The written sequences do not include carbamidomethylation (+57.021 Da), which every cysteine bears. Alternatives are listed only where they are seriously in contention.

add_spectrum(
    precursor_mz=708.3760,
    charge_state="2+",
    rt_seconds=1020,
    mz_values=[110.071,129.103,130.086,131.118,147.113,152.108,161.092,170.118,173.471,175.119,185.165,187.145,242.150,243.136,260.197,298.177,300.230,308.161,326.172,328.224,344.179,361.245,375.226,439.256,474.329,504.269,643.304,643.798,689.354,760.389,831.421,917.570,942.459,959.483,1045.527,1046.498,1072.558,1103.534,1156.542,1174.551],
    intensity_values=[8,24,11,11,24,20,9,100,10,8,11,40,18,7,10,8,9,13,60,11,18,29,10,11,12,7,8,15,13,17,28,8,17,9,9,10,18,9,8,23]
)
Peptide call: EK(+86.04)LQAANAEDIK (strong)
PTMs: hydroxyisobutyrylation on K2 | Chemical formula: C60H102N16O23 | Theoretical neutral mass: 1414.7304 Da | Mass error: +5.0 ppm | Taxon: Mus musculus | Residues the ladder does not order: E1-K2, N7-A8
Annotation: 147.113 -> y1 +K, 260.197 -> y2 +I, 375.226 -> y3 +D, 504.269 -> y4 +E, 689.354 -> y6 +NA, 760.389 -> y7 +A, 831.421 -> y8 +A, 959.483 -> y9 +Q, 1072.558 -> y10 +L, 344.179 -> b2 +EK(+86.04), 1156.542 -> b10, 129.103 -> y1-H2O, 130.086 -> y1-NH3, 942.459 -> y9-NH3, 326.172 -> b2-H2O, 439.256 -> b3-H2O

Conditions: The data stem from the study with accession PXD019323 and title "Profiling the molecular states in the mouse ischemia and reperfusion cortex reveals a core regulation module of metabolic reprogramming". The sample originates from Mus musculus. The protein sample was treated with trypsin for digestion. The instrument in this experiment was Q Exactive Plus; ions were fragmented by HCD.